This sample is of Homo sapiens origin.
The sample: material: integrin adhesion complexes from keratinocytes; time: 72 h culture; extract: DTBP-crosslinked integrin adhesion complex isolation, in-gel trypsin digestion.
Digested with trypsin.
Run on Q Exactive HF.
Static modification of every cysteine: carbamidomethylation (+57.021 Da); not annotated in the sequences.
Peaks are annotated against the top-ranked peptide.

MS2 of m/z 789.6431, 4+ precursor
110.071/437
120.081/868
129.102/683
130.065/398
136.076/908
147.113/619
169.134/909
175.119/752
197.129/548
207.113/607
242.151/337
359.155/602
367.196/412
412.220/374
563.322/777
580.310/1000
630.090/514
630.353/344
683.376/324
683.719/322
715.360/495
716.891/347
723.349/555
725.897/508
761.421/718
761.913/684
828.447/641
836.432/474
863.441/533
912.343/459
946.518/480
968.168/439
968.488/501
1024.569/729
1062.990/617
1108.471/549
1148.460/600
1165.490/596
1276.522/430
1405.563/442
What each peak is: {"b9": 1024.569, "b14^2+": 761.421, "b7": 828.447, "y11-NH3": 1148.460, "y11": 1165.490, "y10": 1108.471, "b13^2+": 725.897, "b6": 715.360, "y8": 912.343, "immonium H": 110.071, "y12-NH3": 1276.522, "b13-H2O^2+": 716.891, "b19^3+": 683.376}
Rank 1: NIHVNHIPVPVTEALEVQGPVSLNGCPDQ, carrying a sodium ion in place of a proton (+21.982 Da) at an undetermined site
Assignment confidence: about even